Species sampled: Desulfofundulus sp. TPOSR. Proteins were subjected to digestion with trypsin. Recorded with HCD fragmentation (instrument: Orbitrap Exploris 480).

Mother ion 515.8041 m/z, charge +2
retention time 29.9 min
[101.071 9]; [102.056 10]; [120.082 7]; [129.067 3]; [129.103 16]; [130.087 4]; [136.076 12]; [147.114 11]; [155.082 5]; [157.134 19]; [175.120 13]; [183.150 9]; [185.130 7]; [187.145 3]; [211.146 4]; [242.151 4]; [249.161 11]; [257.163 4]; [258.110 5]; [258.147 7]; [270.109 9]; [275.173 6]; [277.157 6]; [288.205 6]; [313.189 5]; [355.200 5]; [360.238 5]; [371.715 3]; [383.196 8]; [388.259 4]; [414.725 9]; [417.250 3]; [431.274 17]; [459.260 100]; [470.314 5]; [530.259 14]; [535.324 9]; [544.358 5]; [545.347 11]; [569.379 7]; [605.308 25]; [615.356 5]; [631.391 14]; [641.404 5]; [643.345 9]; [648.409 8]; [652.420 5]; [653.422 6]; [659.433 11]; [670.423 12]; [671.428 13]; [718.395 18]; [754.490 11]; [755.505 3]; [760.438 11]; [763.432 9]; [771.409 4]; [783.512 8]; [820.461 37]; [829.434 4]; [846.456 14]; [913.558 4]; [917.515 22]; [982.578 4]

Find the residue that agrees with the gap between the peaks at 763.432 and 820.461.
The separation is 57.029, consistent with glycine (G) at residue mass 57.021.

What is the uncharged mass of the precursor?
M = (m/z − 1.00728) × 2 = 1029.594 Da.

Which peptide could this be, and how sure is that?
{"LPGDIFIQK": "confident, 99%"}

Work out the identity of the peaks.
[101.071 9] Imm-Q; [102.056 10] ?; [120.082 7] Imm-F; [129.067 3] ?; [129.103 16] y1-H2O; [130.087 4] y1-NH3; [136.076 12] ?; [147.114 11] y1; [155.082 5] int(PG); [157.134 19] ?; [175.120 13] ?; [183.150 9] a2; [185.130 7] ?; [187.145 3] ?; [211.146 4] b2; [242.151 4] int(IQ); [249.161 11] ?; [257.163 4] y2-H2O; [258.110 5] ?; [258.147 7] y2-NH3; [270.109 9] int(PGD); [275.173 6] y2; [277.157 6] ?; [288.205 6] ?; [313.189 5] ?; [355.200 5] a4; [360.238 5] ?; [371.715 3] ?; [383.196 8] b4; [388.259 4] y3; [414.725 9] ?; [417.250 3] ?; [431.274 17] ?; [459.260 100] y8++; [470.314 5] ?; [530.259 14] ?; [535.324 9] y4; [544.358 5] ?; [545.347 11] ?; [569.379 7] ?; [605.308 25] ?; [615.356 5] a6; [631.391 14] y5-NH3; [641.404 5] ?; [643.345 9] b6; [648.409 8] y5; [652.420 5] ?; [653.422 6] ?; [659.433 11] ?; [670.423 12] ?; [671.428 13] ?; [718.395 18] ?; [754.490 11] ?; [755.505 3] ?; [760.438 11] ?; [763.432 9] y6; [771.409 4] ?; [783.512 8] ?; [820.461 37] y7; [829.434 4] ?; [846.456 14] ?; [913.558 4] ?; [917.515 22] y8; [982.578 4] ?
Likely also present: AIQLGMELR (2+, m/z 515.79): 175.12 [y1]; 185.13 [b2]; 288.21 [y2]; 313.19 [b3]; 417.25 [y3]; 605.31 [y5]; 718.40 [y6]; 846.46 [y7]